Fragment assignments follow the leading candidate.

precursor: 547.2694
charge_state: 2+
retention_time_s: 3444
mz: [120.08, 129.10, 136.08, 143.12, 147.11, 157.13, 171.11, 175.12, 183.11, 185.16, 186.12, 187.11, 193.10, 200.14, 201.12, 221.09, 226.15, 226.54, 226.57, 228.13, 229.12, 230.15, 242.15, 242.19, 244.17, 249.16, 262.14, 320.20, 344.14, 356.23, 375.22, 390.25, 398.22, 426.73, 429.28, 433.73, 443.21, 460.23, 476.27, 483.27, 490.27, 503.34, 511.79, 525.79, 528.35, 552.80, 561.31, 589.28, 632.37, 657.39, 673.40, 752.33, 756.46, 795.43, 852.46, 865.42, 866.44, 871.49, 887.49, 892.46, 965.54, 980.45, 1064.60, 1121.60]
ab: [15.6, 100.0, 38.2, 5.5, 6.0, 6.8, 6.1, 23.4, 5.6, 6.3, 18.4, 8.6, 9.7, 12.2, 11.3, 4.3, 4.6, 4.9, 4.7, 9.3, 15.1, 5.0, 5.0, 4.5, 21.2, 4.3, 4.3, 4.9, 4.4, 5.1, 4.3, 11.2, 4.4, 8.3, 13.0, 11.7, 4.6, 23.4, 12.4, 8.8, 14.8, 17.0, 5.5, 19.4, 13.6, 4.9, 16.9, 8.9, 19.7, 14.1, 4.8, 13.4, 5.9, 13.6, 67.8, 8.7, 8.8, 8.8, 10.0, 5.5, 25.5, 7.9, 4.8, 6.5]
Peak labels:
y1 +R	175.12
y4 +PGM	460.23
y5 +E	589.28
y6 +Y	752.33
y7 +L	865.42
y8 +D	980.45
b2 +LD	229.12
y4-NH3	443.21
a2	201.12
immonium Y	136.08
Interpretation: LDLYEPGMR
Confidence: almost certain, 99%
PTMs: none; Formula: C48H76N12O15S; Theoretical neutral mass: 1092.5274 Da; Error: -2.9 ppm; Intensity explained: 19%; Bond coverage: 6 of 8; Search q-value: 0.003; Organism: Fervidobacterium pennivorans; Observed mass: 1092.524 Da; Order not fixed by the main ion series: P6-M8

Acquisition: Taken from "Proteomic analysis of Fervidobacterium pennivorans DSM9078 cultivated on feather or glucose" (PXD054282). The sample was prepared from Fervidobacterium pennivorans DSM 9078. Sample conditions: strain: DSM 9078; genome: CP003260. Enzyme used for proteolysis: trypsin. Measured on Orbitrap Exploris 480.